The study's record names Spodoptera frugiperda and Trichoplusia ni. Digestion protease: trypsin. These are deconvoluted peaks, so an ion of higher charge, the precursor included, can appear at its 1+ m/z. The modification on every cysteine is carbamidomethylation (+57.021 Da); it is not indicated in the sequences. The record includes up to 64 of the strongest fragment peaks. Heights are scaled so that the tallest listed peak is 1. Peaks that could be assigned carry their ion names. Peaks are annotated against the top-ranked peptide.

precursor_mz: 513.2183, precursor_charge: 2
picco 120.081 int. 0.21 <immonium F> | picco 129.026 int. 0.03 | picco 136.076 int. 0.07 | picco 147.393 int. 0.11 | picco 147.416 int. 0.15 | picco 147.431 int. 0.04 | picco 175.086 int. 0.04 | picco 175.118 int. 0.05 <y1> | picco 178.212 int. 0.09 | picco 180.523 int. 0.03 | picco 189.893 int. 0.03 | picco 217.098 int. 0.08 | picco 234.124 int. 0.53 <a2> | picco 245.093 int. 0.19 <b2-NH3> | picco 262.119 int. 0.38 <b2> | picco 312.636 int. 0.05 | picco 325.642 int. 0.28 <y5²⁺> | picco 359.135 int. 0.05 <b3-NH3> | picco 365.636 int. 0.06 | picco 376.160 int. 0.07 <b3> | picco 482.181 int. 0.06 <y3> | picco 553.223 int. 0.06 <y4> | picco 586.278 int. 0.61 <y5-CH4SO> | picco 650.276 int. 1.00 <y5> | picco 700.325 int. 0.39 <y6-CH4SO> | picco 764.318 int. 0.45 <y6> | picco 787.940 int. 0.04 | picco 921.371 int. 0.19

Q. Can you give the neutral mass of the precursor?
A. 1024.422 Da; that is (m/z − 1.00728) times 2.

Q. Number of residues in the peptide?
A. It has 8 residues.

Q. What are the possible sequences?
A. NFNPAM[Oxidation]CR [almost certain]

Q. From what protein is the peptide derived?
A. Succinyl-CoA:3-ketoacid-coenzyme A transferase (LOC118262056, A0A2H1V2Q3, Spodoptera frugiperda), residues 230 to 237; the same sequence is also encoded elsewhere (other genes: 1).

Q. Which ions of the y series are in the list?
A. y1, y3, y4, y5 and y6.

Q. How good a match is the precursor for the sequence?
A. Taking 513.2182 as the calculated m/z, the error equals +0.2 ppm.

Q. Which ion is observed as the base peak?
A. That's y5 at m/z 650.276, in other words the last 5 residues (PAMCR), charge 1+.